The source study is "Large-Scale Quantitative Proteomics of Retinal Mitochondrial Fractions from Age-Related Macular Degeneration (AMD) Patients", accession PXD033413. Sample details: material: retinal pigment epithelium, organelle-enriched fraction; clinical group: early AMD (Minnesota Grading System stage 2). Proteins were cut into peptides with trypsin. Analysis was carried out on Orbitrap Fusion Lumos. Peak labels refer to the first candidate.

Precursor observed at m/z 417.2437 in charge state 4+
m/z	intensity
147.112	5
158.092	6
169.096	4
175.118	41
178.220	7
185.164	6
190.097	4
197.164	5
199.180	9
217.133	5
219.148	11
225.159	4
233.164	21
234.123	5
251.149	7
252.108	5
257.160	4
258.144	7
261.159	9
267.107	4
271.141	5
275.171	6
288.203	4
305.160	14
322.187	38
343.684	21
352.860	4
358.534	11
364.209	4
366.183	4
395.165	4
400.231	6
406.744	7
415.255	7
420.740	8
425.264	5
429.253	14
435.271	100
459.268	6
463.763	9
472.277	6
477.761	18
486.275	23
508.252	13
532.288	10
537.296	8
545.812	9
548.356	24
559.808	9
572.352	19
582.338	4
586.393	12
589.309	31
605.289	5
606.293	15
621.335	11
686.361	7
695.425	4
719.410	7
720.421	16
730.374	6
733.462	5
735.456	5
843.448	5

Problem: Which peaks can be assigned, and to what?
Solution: y1 at 175.118; y2 at 322.187; y3 at 435.271; y4 at 548.356; y5 at 695.425; b7++ at 429.253; b8++ at 486.275; b9++ at 559.808; y1-NH3 at 158.092; y2-NH3 at 305.160; b2-NH3 at 225.159; b7-NH3++ at 420.740; b8-NH3++ at 477.761; int(FI-CO) at 233.164; int(HL) at 251.149; int(HN) at 252.108; int(FI) at 261.159; int(EH) at 267.107

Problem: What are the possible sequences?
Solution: KLVEHLHNFILFR
Confidence in the match: confident
Runners-up: none found

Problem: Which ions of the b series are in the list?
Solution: b7, b8 and b9.

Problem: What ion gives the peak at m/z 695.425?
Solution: m/z 695.425 is identified as y5, representing the last 5 residues (FILFR), charge 1+.

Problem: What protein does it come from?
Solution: ATP-binding cassette sub-family D member 3 (ABCD3, P28288), residues 298 to 310.

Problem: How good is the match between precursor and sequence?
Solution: m/z (calc) = 417.2451; error = -3.5 ppm.